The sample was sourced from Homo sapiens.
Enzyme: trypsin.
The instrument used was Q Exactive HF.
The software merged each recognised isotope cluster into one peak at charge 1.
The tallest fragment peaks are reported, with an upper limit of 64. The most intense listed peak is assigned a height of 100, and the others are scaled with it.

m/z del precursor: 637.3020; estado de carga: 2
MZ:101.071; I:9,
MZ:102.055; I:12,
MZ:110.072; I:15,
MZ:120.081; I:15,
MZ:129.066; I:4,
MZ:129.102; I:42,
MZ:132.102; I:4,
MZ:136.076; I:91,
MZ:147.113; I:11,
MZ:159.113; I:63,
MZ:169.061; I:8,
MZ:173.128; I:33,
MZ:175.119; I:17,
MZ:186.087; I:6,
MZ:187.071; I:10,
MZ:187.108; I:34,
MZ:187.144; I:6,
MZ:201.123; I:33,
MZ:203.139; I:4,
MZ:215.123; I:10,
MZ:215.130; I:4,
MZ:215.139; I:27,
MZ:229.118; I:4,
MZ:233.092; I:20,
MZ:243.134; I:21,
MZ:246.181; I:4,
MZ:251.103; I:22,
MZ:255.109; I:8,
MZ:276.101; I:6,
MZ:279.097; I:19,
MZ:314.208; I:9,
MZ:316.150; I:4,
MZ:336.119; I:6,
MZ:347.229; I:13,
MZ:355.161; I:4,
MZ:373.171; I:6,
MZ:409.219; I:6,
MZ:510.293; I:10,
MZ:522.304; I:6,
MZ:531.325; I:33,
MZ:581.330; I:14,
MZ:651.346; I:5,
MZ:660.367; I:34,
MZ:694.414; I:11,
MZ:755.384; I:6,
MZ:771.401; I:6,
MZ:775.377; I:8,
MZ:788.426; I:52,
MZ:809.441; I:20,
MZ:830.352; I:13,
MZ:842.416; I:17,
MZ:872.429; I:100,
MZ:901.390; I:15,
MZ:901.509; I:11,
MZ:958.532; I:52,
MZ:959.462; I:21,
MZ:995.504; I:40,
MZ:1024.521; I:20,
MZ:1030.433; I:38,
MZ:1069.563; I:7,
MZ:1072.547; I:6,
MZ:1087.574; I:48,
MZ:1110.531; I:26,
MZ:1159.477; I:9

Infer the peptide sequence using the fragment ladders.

Given a precursor m/z of 637.3020 and a charge of 2+, the neutral mass equals 1272.589 Da.

y ions read from the C-terminal end; the starting point is water plus a proton (19.018):
y1 147.113: +128.095 = K
y2 246.181: +99.068 = V
y3 347.229: +101.048 = T
y4 510.293: +163.064 = Y
y5 581.330: +71.037 = A
y6 694.414: +113.084 = L/I
y7 809.441: +115.027 = D
y(n) 995.504: +186.063 = possibly W, or A + D, or E + G
y(n) 1110.531: +115.027 = D
Step from the final y ion to the whole peptide (MH+): 163.07 = Y

b fragments, read from the N-terminus, starting with one proton (1.007):
b2 279.097: +278.090 = possibly D + Y, or F + M, or M + M(+15.99)
b3 336.119: +57.022 = G

Between the cleavages of b 336.119 and y 809.441, by the precursor mass: 129.04 = E

Result: YDGEDLAYTVK, 1272.587 Da (calculated). Note that the steps do not separate L from I.

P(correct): 0.99
Ion assignments:
mz,ion
147.113,y1
246.181,y2
347.229,y3
510.293,y4
581.330,y5
694.414,y6
809.441,y7
995.504,y9
1110.531,y10
279.097,b2
336.119,b3
129.102,y1-H2O
251.103,a2
102.055,imm(E)
136.076,imm(Y)